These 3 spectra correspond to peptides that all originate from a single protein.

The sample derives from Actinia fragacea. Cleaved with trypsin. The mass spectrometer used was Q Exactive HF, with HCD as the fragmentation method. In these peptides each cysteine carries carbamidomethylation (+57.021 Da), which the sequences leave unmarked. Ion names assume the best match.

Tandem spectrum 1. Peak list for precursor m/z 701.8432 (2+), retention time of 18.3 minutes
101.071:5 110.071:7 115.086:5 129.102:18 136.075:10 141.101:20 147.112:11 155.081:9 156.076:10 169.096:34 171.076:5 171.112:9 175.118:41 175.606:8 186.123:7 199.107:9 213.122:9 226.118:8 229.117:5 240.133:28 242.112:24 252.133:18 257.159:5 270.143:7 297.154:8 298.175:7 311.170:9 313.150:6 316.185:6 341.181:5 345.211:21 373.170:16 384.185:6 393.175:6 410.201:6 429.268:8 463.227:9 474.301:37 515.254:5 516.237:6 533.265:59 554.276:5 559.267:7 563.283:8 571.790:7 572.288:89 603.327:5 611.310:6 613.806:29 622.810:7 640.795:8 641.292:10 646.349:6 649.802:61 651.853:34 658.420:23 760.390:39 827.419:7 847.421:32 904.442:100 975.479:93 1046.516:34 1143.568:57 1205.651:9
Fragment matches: 141.10 [internal PA-CO] | 169.10 [internal PA] | 171.11 [internal GL] | 175.12 [y1] | 199.11 [internal TP] | 240.13 [internal PAA] | 242.11 [b3-H2O] | 252.13 [internal TPA-H2O] | 270.14 [internal TPA] | 297.15 [internal PAAG] | 298.18 [internal LPS] | 341.18 [internal TPAA] | 384.19 [internal PAAGS] | 410.20 [b5-H2O] | 515.25 [y5-H2O] | 516.24 [y5-NH3] | 533.27 [y5] | 563.28 [y13-H2O 2+] | 572.29 [y13 2+] | 613.81 [y14-H2O 2+] | 622.81 [y14 2+] | 646.35 [y6] | 760.39 [y8] | 847.42 [y9] | 904.44 [y10] | 975.48 [y11] | 1046.52 [y12] | 1143.57 [y13]
First choice: ASTPAAGSGGLPSSSR (prob. 90%)

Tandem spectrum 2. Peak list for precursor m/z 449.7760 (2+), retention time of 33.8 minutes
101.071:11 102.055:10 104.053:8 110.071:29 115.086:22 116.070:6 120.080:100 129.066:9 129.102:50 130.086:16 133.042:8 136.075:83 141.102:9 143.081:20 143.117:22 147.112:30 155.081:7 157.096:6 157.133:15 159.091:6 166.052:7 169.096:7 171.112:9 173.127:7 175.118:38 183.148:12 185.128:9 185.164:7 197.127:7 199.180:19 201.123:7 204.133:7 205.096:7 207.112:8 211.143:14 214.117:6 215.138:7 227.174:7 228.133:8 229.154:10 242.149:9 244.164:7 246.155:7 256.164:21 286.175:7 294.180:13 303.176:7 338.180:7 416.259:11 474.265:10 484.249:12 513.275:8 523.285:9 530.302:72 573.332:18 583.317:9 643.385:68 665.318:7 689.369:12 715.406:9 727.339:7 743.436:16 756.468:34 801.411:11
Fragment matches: 101.07 [imm Q] | 115.09 [a2] | 143.08 [b2] | 175.12 [y1] | 256.16 [b3] | 303.18 [y2] | 416.26 [y3] | 513.28 [y4-NH3] | 530.30 [y4] | 643.39 [y5] | 756.47 [y6]
First choice: AALLNLQR (prob. 99%)

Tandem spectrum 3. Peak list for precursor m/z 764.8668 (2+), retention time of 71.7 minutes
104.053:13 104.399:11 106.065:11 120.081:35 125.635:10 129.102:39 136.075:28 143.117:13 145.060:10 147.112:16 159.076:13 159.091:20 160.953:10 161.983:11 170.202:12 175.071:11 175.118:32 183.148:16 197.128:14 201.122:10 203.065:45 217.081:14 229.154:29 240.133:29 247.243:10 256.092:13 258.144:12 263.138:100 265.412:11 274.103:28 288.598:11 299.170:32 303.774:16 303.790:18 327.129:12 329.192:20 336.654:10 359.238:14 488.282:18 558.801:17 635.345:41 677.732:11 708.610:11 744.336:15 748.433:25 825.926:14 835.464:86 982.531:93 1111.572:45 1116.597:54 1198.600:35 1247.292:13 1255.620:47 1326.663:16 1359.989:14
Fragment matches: 120.08 [imm F] | 145.06 [internal GS] | 175.07 [a2] | 175.12 [y1] | 201.12 [internal SL] | 203.07 [b2] | 217.08 [internal SE] | 256.09 [b3-H2O] | 274.10 [b3] | 359.24 [y3] | 488.28 [y4] | 635.35 [y5] | 748.43 [y6] | 835.46 [y7] | 982.53 [y8] | 1111.57 [y9] | 1198.60 [y10] | 1255.62 [y11] | 1326.66 [y12]
First choice: SDAGSEFSLFEALR (prob. 99%)

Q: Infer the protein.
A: Pericentriolar material 1 protein-like isoform X1 (LOC116292407, A0A6P8HI87, Actinia tenebrosa).